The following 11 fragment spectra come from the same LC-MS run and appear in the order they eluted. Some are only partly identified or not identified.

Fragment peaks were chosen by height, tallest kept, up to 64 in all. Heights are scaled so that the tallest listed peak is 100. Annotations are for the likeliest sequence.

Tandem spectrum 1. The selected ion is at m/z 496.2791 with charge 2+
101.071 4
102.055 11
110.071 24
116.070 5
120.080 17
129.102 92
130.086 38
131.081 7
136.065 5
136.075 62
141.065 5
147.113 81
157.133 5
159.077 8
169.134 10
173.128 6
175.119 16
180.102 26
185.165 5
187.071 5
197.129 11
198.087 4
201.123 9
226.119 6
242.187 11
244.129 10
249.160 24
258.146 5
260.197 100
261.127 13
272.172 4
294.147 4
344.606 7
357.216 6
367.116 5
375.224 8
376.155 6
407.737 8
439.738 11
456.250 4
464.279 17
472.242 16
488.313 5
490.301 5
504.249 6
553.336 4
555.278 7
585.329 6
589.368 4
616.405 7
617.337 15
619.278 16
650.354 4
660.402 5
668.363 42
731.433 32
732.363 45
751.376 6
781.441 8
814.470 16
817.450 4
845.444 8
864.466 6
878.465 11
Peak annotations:
- 129.10: y1-H2O
- 130.09: y1-NH3
- 147.11: y1
- 197.13: b2-CH4SO
- 242.19: y2-H2O
- 260.20: y2
- 261.13: b2
- 357.22: y3-H2O
- 375.22: y3
- 407.74: y7-CH4SO^2+
- 439.74: y7^2+
- 464.28: precursor-CH4SO^2+
- 472.24: int(KDID)
- 488.31: y4
- 504.25: b4
- 553.34: b5-CH4SO
- 585.33: y5-H2O
- 617.34: b5
- 668.36: b6-CH4SO
- 731.43: y6
- 732.36: b6
- 814.47: y7-CH4SO
- 817.45: a7
- 845.44: b7
- 878.47: y7
Top hit: LM(ox)KDIDIK (0.90)

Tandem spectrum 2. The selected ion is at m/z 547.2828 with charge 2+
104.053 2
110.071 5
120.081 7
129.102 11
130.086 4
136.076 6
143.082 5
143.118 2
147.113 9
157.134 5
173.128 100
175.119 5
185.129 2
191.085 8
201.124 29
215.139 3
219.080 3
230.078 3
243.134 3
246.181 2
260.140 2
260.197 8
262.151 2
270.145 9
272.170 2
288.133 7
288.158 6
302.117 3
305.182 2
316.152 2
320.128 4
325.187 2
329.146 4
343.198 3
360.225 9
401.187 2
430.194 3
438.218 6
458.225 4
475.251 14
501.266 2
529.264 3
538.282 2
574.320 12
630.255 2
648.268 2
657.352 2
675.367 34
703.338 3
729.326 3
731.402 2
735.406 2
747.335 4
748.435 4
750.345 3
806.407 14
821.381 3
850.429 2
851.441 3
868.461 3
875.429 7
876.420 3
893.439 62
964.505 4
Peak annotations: no ion series assigned
Top hit: not identified

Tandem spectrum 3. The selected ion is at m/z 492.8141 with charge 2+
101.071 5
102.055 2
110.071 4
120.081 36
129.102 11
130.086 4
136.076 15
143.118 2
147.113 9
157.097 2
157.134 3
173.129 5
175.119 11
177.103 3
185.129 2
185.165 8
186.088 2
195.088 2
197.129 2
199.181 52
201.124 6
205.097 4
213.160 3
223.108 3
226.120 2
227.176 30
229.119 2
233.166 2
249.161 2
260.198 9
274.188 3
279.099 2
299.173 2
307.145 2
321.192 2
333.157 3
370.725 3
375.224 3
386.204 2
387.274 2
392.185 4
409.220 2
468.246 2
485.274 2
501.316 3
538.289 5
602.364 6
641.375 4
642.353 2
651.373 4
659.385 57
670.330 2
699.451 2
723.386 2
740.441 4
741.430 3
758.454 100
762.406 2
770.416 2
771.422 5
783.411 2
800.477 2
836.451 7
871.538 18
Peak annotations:
- 129.10: int(VG-CO)
- 157.10: int(VG)
- 175.12: y1
- 185.17: int(LV-CO)
- 199.18: a2
- 213.16: int(LV)
- 227.18: b2
- 274.19: y2
- 321.19: y6-H2O^2+
- 370.73: y7-H2O^2+
- 386.20: int(GTNL)
- 387.27: y3
- 501.32: y4
- 602.36: y5
- 641.38: y6-H2O
- 642.35: y6-NH3
- 659.39: y6
- 740.44: y7-H2O
- 741.43: y7-NH3
- 758.45: y7
- 871.54: y8
Top hit: ILVGTNLVR (0.99)

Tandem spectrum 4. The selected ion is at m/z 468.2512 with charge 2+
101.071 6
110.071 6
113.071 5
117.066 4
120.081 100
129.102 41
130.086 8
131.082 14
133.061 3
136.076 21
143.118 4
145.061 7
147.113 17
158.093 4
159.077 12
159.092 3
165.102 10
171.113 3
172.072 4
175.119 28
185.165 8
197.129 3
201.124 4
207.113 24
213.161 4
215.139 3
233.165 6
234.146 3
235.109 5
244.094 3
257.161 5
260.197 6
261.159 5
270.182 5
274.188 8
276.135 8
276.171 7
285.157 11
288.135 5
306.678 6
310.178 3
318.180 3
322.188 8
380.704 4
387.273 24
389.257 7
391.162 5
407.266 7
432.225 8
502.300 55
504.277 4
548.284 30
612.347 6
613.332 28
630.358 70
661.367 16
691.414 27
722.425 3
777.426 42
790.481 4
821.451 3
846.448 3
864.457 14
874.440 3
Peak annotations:
- 101.07: immonium Q
- 120.08: immonium F
- 131.08: a2
- 158.09: y1-NH3
- 159.08: b2
- 175.12: y1
- 185.17: int(LV-CO)
- 207.11: int(SF-CO)
- 213.16: int(LV)
- 235.11: int(SF)
- 244.09: int(QD)
- 257.16: y2-NH3
- 274.19: y2
- 276.14: int(FQ)
- 288.14: b3-H2O
- 306.68: y5-H2O^2+
- 380.70: y6-NH3^2+
- 387.27: y3
- 391.16: int(FQD)
- 502.30: y4
- 612.35: y5-H2O
- 613.33: y5-NH3
- 630.36: y5
- 777.43: y6
- 846.45: y7-H2O
- 864.46: y7
Top hit: ASFQDLVR (0.99)

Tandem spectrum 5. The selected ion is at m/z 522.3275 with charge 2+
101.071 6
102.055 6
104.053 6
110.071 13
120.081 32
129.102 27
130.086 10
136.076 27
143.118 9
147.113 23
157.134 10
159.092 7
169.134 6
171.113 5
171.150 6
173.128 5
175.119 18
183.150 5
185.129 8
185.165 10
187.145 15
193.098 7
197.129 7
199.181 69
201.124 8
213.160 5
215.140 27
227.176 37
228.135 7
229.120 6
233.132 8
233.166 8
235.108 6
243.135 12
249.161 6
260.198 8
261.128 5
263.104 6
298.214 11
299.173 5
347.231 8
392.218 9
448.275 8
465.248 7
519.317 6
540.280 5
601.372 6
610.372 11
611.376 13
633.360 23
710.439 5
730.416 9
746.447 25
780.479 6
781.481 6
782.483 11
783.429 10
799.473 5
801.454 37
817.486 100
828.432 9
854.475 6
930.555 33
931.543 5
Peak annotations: no ion series assigned
Top hit: no confident match

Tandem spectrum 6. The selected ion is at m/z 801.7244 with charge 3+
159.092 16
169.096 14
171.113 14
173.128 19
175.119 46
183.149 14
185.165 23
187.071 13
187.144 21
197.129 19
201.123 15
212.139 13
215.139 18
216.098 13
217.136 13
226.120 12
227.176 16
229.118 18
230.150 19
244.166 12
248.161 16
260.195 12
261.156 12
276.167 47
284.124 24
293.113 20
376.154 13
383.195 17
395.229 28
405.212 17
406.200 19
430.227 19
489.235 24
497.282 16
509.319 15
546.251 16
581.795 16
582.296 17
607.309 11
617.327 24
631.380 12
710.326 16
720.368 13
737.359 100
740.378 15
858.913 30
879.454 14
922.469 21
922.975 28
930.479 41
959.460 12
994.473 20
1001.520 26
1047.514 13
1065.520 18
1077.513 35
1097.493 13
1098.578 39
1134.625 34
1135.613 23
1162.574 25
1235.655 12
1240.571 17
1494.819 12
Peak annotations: no ion series assigned
Top hit: no reliable match

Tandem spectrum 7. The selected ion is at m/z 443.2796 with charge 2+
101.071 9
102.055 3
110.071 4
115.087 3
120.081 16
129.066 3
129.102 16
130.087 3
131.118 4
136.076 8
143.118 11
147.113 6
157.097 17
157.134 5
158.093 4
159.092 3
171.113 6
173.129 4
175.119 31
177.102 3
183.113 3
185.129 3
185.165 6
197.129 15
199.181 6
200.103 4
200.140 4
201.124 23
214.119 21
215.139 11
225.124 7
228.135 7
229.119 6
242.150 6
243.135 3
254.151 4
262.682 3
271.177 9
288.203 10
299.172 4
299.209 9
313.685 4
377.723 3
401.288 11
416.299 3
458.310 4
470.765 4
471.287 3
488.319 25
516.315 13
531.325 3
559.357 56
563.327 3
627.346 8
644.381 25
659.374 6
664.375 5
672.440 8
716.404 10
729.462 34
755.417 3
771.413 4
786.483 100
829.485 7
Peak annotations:
- 129.10: a2
- 143.12: int(GL-CO)
- 157.10: b2
- 157.13: int(LA-CO)
- 158.09: y1-NH3
- 171.11: int(GL)
- 173.13: int(SL-CO)
- 175.12: y1
- 183.11: int(SL-H2O)
- 185.13: int(LA)
- 201.12: int(SL)
- 214.12: b3
- 228.14: int(GGL)
- 242.15: int(GLA)
- 271.18: y2-NH3
- 288.20: y2
- 299.17: int(GGLA)
- 401.29: y3
- 488.32: y4
- 559.36: y5
- 672.44: y6
- 729.46: y7
- 786.48: y8
Top hit: VGGLASLIR (0.99)

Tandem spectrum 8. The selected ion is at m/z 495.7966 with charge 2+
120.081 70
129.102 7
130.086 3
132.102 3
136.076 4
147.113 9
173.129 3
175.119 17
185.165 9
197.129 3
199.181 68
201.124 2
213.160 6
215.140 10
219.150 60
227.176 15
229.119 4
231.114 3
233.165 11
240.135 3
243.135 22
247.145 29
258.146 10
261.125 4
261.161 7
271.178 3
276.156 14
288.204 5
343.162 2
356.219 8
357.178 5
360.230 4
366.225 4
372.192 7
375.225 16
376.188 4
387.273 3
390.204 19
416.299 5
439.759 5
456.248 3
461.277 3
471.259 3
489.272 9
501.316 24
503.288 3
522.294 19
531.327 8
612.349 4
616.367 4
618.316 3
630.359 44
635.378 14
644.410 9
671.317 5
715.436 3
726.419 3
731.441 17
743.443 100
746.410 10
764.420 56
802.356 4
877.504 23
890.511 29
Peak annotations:
- 120.08: immonium F
- 175.12: y1
- 185.17: int(VI-CO)
- 213.16: int(VI)
- 215.14: int(LE-CO)
- 219.15: a2
- 233.17: int(FL-CO)
- 243.14: int(LE)
- 247.15: b2
- 261.16: int(FL)
- 271.18: y2-NH3
- 288.20: y2
- 343.16: int(ENV)
- 357.18: int(LEN)
- 360.23: b3
- 372.19: int(FLE-H2O)
- 387.27: y3
- 390.20: int(FLE)
- 456.25: int(LENV)
- 461.28: a4
- 471.26: b4-H2O
- 489.27: b4
- 501.32: y4
- 612.35: y5-H2O
- 630.36: y5
- 726.42: y6-NH3
- 743.44: y6
- 890.51: y7
Top hit: VFLENVIR with an M+1 precursor (0.90)

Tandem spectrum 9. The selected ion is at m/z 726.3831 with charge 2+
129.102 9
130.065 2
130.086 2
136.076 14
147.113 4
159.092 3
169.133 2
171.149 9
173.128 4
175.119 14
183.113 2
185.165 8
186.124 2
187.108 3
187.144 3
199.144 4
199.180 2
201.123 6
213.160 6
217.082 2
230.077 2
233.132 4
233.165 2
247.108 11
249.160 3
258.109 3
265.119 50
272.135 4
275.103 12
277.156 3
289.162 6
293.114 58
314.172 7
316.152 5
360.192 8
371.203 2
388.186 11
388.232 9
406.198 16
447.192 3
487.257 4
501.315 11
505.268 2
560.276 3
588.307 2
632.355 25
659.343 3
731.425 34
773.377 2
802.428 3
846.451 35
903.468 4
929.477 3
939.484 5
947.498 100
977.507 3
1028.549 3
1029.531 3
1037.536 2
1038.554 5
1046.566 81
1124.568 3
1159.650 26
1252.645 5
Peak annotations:
- 136.08: immonium Y
- 173.13: int(VT-CO)
- 175.12: y1
- 183.11: int(VT-H2O)
- 185.17: int(IV-CO)
- 201.12: int(VT)
- 213.16: int(IV)
- 217.08: int(TD)
- 249.16: int(YI-CO)
- 265.12: a2
- 272.14: y2-NH3
- 275.10: b2-H2O
- 277.16: int(YI)
- 289.16: y2
- 293.11: b2
- 316.15: int(VTD)
- 371.20: y3-NH3
- 388.19: b3-H2O
- 388.23: y3
- 406.20: b3
- 447.19: int(TDVM)
- 487.26: b4-H2O
- 501.32: y4
- 505.27: b4
- 588.31: b5-H2O
- 632.36: y5
- 731.43: y6
- 846.45: y7
- 947.50: y8
- 1028.55: y9-H2O
- 1046.57: y9
- 1159.65: y10
Top hit: EYIVTDVMIVNR (0.99)

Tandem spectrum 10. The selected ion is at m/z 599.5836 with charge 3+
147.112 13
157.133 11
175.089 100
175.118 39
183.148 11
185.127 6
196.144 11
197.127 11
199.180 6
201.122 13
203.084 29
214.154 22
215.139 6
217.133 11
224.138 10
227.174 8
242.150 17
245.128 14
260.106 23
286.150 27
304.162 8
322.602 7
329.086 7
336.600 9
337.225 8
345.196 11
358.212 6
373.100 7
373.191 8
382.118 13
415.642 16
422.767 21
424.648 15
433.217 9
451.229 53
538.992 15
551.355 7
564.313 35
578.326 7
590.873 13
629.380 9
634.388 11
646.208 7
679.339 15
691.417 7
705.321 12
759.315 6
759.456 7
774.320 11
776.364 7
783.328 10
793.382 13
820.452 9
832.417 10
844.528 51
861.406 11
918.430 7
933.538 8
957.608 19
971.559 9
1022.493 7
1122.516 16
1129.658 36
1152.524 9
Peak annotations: no ion series assigned
Top hit: no peptide assigned
Seems to contain ions of: IAPFLKPVLELNAFVK [z=3] - y1 147.11, b2 185.13, y5 578.33, y6 691.42, y7 820.45, y8 933.54, y10 1129.66

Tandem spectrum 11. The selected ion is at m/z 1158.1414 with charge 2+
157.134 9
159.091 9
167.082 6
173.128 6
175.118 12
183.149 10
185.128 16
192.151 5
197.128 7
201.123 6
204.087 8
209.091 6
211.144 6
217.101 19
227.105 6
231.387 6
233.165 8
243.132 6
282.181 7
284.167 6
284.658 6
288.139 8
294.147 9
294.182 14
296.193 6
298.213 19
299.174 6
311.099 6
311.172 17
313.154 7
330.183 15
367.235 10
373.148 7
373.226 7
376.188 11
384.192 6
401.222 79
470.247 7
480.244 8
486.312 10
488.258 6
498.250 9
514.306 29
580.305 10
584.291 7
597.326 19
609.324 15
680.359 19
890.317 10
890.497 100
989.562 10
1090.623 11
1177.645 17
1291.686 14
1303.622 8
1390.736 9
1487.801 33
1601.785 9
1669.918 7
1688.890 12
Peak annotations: no ion series assigned
Top hit: unidentified

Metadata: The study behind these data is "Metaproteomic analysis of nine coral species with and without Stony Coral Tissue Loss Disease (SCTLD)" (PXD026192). The sample: organism: Meandrina meandrites; material: coral nubbin (tissue with skeleton). Cleavage enzyme: trypsin. Acquired on Orbitrap Fusion Lumos.